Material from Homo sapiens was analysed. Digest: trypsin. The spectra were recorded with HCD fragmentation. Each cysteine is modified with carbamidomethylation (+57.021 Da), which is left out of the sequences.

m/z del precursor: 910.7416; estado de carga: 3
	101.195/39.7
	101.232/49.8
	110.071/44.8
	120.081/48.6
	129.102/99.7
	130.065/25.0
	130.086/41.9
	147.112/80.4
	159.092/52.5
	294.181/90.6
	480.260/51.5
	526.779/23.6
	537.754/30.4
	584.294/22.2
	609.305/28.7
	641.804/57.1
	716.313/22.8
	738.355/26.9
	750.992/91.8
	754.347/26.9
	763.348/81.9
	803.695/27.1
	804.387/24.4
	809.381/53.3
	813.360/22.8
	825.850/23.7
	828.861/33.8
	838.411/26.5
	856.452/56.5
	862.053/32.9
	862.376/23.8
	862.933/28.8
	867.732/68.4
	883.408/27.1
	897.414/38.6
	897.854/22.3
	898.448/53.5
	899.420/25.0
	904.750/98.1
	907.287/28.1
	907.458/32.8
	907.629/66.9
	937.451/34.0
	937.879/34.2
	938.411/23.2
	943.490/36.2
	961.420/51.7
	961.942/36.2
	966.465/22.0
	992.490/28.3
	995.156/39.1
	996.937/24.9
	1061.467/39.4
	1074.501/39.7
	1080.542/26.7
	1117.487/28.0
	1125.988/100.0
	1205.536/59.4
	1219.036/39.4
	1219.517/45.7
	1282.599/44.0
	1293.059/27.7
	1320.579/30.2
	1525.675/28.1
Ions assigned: 147.112 y1; 294.181 y2; 480.260 y3; 609.305 y4; 738.355 y5; 809.381 y6; 937.451 y7; 1074.501 y8; 537.754 y8^2; 1205.536 y9; 1320.579 y10; 825.850 y13^2; 937.879 y15^2; 867.732 y21^3; 856.452 b7; 943.490 b8; 1080.542 b9; 584.294 b10^2; 1282.599 b11; 641.804 b11^2; 1525.675 b13; 763.348 b13^2; 828.861 b14^2; 897.414 b15^2; 961.420 b16^2; 996.937 b17^2; 1061.467 b18^2; 1125.988 b19^2; 1219.036 b20^2; 129.102 y1-18; 130.086 y1-17; 716.313 y11-17^2; 754.347 b13-18^2; 1117.487 b19-17^2; 904.750 p-18^3; 110.071 immonium H; 120.081 immonium F; 159.092 immonium W
Proposed peptides:
* EIRSQLESHSDQN(+0.98)MHQAEEWFK (confidence 95%)
Molecular formula: C116H172N34O41S
Intensity explained: 67%
Bond coverage: 16 of 21
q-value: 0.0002
From protein: Neurofilament medium polypeptide (NEFM, P07197)
Residues: 272-293
Neutral mass: 2729.203 Da